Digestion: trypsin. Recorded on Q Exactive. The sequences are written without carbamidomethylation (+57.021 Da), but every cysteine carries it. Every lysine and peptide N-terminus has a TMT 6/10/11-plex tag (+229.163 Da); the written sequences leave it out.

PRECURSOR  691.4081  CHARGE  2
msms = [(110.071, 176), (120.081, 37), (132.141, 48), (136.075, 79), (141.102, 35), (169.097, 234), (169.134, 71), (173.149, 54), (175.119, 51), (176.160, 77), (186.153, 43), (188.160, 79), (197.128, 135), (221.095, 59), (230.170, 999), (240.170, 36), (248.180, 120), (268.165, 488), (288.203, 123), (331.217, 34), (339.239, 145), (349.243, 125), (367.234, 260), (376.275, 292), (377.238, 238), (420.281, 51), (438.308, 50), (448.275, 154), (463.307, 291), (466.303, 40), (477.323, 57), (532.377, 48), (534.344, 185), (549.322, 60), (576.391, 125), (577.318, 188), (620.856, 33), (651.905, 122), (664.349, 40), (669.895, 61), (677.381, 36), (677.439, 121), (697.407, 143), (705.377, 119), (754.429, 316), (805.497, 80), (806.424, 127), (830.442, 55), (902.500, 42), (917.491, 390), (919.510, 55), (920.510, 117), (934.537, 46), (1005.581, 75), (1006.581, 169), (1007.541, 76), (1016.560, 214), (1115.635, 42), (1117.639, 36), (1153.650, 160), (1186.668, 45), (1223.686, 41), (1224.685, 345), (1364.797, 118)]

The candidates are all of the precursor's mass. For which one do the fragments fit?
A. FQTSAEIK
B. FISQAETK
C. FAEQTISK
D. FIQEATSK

Candidate C. b and y ions matched in the spectrum: 3 for A, 4 for B, 13 for C and 5 for D.

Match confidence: near certain, 99%
Fragment ions:
Imm-F	120.081
whole tag	230.170
a1	349.243
y1	376.275
b1	377.238
a2	420.281
b2	448.275
y2	463.307
a3	549.322
y3	576.391
b3	577.318
a4	677.381
y4	677.439
b4	705.377
y5	805.497
b5	806.424
b6	919.510
y6	934.537
y7	1005.581